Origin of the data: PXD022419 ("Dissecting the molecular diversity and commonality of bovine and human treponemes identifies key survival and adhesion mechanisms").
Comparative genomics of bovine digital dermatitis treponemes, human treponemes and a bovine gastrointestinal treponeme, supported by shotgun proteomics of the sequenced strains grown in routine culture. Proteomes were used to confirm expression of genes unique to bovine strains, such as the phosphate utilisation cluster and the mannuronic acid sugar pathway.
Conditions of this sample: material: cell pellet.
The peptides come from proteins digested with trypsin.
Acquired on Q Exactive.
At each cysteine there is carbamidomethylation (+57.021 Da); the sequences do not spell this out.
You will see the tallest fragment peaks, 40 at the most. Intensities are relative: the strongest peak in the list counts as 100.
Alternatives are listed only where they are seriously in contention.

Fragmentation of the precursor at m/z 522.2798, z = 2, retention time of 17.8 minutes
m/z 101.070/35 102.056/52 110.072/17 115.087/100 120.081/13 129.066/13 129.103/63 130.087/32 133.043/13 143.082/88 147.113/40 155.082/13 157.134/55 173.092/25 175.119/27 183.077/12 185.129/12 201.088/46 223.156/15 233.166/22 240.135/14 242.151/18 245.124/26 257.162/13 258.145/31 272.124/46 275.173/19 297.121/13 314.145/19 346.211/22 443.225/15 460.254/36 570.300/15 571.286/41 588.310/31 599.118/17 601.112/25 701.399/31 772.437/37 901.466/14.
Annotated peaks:
  147.113 y1
  275.173 y2
  346.211 y3
  460.254 y4
  588.310 y5
  701.399 y6
  772.437 y7
  901.466 y8
  143.082 b2
  272.124 b3
  129.103 y1-H2O
  130.087 y1-NH3
  257.162 y2-H2O
  258.145 y2-NH3
  443.225 y4-NH3
  571.286 y5-NH3
  115.087 a2
  157.134 AL-CO internal
  173.092 AE-CO internal
  183.077 AE-H2O internal
  185.129 AL internal
  201.088 AE internal
  242.151 LQ internal
  314.145 QNA internal
  101.070 imm(Q)
  102.056 imm(E)
Best candidate: AAEALQNAQK - near certain, 99%
Modifications: none
Molecular formula: C43H74N14O16
Calculated monoisotopic mass: 1042.5407 Da
Error: +4.1 ppm
Share of listed intensity explained: 79%
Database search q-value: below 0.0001
Protein: Uncharacterized protein (HMPREF9195_01049, A0AA87TF90)
Residues: 485-494
Neutral mass: 1042.545 Da
Order taken from the database: none